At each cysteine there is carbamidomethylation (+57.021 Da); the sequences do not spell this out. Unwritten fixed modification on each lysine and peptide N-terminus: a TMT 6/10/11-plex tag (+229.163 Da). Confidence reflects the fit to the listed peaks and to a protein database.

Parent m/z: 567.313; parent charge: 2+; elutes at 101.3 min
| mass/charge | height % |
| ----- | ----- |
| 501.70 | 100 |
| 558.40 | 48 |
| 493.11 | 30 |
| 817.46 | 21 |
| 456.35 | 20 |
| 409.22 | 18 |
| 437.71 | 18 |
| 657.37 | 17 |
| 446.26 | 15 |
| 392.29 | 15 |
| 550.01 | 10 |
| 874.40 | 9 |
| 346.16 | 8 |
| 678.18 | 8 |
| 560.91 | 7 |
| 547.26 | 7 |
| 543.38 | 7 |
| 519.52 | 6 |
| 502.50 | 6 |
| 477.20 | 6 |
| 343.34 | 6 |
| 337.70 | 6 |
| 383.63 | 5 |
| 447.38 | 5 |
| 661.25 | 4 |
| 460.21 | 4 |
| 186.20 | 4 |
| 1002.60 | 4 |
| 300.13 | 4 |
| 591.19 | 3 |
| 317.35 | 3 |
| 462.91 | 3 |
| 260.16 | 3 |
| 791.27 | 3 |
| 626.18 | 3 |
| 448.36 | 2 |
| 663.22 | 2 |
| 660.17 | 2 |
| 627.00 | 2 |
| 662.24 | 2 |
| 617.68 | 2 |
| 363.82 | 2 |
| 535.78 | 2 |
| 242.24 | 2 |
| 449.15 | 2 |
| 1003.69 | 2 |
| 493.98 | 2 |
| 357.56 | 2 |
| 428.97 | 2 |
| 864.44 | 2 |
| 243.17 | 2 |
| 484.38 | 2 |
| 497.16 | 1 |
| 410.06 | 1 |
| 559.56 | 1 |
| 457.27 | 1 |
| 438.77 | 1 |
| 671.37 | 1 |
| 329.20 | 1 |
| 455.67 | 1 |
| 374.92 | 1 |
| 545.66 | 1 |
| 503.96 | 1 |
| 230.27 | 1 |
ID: IISNCGQL (99%)
PTMs: only the fixed ones
Calculated monoisotopic mass: 1132.6113 Da
Explained intensity: 34%
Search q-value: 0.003
Source protein: Peptidyl-prolyl cis-trans isomerase (PAPYR_35, A0ABQ8UZP7)
Position in protein: 160-167
Measured neutral mass: 1132.611 Da
Fragment matches:
  558.40 parent-H2O++
  817.46 b5+
  456.35 b2+
  657.37 b4+
  874.40 b6+
  543.38 b3+
  477.20 y4+
  343.34 b1+
  661.25 y6-NH3+
  460.21 y4-NH3+
  1002.60 b7+
  300.13 y3-NH3+
  591.19 y5+
  260.16 y2+
  791.27 y7+
  662.24 y6-NH3+ iso1
  1003.69 b7+ iso1
  457.27 b2+ iso1

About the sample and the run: Species of origin: Paratrimastix pyriformis. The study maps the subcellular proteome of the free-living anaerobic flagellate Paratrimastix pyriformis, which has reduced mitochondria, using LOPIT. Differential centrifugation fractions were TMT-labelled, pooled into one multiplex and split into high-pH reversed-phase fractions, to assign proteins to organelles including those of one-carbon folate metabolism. Recorded for this sample: material: cells; tmt channels: differential centrifugation subcellular fractions (LOPIT). Digestion enzyme: trypsin. Instrument used: Orbitrap Fusion. Fragmentation used: CID. The fragment scans are low resolution (about ±0.5 m/z).